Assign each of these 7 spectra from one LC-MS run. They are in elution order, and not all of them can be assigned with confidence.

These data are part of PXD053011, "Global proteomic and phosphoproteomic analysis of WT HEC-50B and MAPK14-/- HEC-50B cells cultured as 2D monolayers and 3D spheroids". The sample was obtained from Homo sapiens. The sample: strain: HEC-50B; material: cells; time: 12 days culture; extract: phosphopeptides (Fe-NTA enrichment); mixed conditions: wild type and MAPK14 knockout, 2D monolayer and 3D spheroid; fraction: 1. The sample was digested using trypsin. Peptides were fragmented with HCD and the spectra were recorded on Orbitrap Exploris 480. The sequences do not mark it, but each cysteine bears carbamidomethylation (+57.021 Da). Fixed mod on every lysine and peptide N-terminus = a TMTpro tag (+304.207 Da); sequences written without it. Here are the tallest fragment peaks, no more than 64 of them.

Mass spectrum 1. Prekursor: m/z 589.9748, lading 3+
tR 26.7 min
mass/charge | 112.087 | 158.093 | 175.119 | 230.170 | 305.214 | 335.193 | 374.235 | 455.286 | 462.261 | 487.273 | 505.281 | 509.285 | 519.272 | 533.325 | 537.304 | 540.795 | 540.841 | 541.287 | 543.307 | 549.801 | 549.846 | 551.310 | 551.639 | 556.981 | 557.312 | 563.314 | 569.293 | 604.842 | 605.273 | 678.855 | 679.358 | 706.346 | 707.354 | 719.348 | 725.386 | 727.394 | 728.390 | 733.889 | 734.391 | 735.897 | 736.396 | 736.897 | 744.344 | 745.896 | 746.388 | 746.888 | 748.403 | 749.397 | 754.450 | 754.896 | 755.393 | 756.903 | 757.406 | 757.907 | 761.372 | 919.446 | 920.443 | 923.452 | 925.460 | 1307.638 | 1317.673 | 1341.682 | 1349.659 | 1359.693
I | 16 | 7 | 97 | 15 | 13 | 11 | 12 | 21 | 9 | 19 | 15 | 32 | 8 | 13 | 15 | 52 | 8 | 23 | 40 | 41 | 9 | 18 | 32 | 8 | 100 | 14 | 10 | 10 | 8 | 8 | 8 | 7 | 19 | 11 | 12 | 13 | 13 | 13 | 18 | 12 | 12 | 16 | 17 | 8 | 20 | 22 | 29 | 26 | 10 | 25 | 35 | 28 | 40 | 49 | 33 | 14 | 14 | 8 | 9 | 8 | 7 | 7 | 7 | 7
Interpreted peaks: 112.09 = imm R-NH3 | 158.09 = y1-NH3 | 175.12 = y1 | 305.21 = whole tag | 455.29 = b3^2+ | 462.26 = y3 | 557.31 = p-H3PO4^3+ | 604.84 = b6-H3PO4^2+ | 719.35 = b7^2+ | 748.40 = b8-H3PO4^2+ | 761.37 = y6-H3PO4
Putative peptide: GKDS[Phospho]TEMRR
Reliability: long shot
Lower-ranked matches: GKDST[Phospho]EMRR - long shot

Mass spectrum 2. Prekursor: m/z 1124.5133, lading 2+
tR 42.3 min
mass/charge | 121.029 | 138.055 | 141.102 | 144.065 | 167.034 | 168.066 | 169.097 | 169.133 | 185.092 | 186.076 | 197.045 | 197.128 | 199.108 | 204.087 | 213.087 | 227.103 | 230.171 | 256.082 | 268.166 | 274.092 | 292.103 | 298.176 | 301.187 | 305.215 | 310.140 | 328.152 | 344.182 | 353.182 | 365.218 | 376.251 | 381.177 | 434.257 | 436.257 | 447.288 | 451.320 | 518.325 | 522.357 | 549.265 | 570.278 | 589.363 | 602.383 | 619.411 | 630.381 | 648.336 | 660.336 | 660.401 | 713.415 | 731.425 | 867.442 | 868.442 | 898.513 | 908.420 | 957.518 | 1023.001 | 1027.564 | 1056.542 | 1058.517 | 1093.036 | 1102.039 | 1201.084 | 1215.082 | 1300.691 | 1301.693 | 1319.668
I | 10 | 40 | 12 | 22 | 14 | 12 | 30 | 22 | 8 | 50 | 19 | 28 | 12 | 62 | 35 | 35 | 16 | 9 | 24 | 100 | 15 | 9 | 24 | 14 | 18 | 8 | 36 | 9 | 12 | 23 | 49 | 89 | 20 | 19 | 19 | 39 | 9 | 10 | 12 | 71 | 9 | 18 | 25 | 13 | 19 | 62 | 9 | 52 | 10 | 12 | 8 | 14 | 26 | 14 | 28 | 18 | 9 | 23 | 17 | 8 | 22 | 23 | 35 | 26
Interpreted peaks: none made
Putative peptide: unassigned

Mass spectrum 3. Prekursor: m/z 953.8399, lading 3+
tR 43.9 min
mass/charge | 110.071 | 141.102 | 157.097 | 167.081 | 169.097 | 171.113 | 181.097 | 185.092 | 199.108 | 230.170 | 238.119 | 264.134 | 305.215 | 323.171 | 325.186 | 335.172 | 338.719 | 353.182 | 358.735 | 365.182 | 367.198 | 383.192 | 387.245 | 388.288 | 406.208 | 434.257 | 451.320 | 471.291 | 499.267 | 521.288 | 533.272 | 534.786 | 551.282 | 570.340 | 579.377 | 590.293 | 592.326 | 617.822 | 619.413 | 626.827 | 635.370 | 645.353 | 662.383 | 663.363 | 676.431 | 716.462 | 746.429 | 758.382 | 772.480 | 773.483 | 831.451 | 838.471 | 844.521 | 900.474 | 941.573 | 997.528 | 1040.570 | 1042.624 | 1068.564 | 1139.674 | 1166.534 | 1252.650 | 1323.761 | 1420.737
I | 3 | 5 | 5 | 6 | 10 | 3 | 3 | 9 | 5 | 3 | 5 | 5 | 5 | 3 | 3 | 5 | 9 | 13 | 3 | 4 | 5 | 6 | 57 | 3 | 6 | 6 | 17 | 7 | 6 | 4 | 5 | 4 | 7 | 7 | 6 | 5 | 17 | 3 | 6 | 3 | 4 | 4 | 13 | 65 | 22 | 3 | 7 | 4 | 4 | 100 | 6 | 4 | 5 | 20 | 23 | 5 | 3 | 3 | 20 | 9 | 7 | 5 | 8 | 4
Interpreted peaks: none made
Putative peptide: no reliable match

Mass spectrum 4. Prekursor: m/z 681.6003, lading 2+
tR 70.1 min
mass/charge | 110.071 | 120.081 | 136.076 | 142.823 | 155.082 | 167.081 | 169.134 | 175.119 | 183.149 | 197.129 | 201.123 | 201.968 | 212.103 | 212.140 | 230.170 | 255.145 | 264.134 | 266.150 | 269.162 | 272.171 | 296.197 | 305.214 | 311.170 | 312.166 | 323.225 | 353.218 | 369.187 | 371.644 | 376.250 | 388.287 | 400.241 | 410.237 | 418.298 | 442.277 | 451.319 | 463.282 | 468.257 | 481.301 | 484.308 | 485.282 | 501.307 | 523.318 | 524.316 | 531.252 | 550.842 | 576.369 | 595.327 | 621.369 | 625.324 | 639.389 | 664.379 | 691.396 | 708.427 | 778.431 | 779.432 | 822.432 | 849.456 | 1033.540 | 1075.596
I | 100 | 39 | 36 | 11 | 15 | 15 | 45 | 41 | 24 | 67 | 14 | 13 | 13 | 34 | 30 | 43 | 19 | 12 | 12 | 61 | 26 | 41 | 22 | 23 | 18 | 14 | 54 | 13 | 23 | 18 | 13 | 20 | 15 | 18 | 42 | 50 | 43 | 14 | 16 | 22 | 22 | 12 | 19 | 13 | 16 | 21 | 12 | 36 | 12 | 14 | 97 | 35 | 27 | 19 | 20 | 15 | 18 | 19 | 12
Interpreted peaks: none made
Putative peptide: unknown

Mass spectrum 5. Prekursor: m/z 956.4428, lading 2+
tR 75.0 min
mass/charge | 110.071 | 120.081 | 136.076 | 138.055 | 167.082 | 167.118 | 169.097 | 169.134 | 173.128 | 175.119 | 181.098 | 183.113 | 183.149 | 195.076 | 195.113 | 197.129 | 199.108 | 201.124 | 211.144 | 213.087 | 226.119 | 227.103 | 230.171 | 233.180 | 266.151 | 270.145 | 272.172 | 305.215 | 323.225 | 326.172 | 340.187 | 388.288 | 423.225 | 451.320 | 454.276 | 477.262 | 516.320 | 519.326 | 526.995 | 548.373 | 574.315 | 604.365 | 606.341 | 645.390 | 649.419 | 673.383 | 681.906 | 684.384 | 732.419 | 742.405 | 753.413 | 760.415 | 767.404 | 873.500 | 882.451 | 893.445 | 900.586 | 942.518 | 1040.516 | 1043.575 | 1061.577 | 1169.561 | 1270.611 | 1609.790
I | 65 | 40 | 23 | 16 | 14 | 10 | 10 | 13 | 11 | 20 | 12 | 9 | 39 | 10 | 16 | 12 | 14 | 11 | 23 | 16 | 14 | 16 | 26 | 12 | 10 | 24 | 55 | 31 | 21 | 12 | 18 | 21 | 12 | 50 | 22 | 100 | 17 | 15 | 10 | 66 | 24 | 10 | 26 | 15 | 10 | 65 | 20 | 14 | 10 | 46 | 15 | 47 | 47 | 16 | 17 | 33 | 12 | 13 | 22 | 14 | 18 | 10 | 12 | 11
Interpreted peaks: 110.07 = imm H | 305.22 = whole tag | 451.32 = y1 | 645.39 = y3 | 742.41 = y4-H2O | 760.42 = y4 | 873.50 = y5 | 942.52 = y6-H3PO4 | 1040.52 = y6 | 1169.56 = y7
Putative peptide: EQT[Phospho]ES[Phospho]IDHGK
Reliability: toss-up

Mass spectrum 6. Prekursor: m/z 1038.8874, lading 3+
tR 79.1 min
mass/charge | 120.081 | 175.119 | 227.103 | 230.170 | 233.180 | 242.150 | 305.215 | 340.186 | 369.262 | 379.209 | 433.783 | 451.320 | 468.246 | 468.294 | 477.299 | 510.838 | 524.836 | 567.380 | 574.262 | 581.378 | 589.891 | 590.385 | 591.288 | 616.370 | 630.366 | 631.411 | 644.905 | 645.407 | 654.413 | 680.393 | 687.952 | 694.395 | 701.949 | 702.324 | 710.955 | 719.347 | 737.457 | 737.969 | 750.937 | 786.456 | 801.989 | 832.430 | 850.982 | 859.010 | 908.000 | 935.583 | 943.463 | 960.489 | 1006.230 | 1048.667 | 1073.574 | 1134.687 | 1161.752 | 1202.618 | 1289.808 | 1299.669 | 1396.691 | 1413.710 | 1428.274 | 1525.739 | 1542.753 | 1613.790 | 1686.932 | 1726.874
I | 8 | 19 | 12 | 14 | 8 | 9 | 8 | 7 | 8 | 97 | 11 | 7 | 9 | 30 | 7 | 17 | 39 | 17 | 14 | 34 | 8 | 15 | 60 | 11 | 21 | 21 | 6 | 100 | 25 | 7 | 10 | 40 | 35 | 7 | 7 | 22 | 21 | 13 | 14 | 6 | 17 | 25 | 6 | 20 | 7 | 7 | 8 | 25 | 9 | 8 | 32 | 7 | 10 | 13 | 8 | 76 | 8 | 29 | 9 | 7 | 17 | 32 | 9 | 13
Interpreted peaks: none made
Putative peptide: unidentified

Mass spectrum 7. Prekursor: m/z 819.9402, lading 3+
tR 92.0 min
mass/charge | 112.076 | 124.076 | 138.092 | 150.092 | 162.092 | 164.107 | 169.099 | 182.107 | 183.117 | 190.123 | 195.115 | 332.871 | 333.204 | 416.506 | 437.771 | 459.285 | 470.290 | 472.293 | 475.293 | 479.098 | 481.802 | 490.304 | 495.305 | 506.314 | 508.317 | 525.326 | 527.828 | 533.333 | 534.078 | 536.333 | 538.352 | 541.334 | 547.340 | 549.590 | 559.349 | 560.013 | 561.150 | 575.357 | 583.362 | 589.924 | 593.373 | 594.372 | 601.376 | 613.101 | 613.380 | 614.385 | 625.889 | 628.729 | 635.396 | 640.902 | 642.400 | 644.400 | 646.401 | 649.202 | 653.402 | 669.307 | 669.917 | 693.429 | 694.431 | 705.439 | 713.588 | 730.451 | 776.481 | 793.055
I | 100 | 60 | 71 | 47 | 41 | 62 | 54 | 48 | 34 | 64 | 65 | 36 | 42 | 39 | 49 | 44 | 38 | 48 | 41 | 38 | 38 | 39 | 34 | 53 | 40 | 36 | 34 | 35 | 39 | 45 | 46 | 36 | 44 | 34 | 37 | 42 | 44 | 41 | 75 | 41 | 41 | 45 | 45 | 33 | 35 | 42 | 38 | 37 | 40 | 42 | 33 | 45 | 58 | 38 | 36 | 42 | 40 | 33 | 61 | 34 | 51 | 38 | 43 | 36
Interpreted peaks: none made
Putative peptide: no reliable match